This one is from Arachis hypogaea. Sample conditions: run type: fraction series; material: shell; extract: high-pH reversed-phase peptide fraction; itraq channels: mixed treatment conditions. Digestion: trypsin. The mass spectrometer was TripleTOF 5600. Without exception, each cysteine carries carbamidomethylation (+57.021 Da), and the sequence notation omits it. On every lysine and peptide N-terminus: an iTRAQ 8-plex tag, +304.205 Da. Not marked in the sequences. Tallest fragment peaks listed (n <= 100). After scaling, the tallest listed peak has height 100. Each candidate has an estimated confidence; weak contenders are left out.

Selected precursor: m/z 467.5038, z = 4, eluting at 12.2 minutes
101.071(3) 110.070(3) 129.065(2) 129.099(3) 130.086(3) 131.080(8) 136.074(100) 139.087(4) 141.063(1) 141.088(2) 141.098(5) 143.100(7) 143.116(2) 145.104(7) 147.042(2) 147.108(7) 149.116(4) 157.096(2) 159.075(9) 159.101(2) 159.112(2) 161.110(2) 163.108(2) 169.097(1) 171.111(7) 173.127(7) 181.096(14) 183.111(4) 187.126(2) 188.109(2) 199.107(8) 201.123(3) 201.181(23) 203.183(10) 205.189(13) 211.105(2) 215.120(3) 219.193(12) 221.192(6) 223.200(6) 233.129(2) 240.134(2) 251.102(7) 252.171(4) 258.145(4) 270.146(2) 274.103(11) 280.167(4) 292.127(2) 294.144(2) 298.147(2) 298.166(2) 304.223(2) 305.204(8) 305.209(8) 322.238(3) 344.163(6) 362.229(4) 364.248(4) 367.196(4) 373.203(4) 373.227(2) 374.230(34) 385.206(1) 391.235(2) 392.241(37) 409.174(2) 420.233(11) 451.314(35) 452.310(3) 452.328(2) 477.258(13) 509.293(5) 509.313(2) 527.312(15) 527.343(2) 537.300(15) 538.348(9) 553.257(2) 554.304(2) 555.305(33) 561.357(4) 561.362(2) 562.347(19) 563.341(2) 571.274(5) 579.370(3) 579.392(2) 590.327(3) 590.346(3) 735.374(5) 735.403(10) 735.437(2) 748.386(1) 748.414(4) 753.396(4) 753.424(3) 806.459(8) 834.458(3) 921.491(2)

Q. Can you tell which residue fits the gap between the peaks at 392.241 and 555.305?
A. That is a gap of 163.064, so it matches tyrosine (Y) (residue mass 163.063).

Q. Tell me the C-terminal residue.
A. Lysine [K].

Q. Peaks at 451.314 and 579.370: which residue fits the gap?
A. Measured gap 128.056 versus residue mass 128.059: a match to glutamine (Q).

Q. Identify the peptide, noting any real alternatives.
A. SYPTVSADYQK (99%)

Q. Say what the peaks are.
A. 451.314 -> y1 +K, 579.370 -> y2 +Q, 392.241 -> b1 +S, 555.305 -> b2 +Y, 753.396 -> b4 +PT, 561.362 -> y2-H2O, 562.347 -> y2-NH3, 420.233 -> y4-H2O²⁺, 834.458 -> b5-H2O, 921.491 -> b6-H2O, 364.248 -> a1, 527.312 -> a2, 131.080 -> int. SA-CO, 141.063 -> int. SA-H2O, 159.075 -> int. SA, 171.111 -> int. PT-CO, 173.127 -> int. TV-CO, 181.096 -> int. PT-H2O, 183.111 -> int. TV-H2O, 199.107 -> int. PT, 201.123 -> int. TV, 240.134 -> int. VSA-H2O, 258.145 -> int. VSA, 274.103 -> int. SAD, 292.127 -> int. YQ, 385.206 -> int. PTVS, 101.071 -> imm Q, 136.074 -> imm Y, 305.209 -> intact tag

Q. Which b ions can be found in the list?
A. b1, b2 and b4.

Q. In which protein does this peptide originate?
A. L-ascorbate peroxidase (Ahy_A03g016822, A0A445E4E5), residues 4 to 14 (shared; other genes: 2).

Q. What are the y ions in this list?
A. y1 and y2.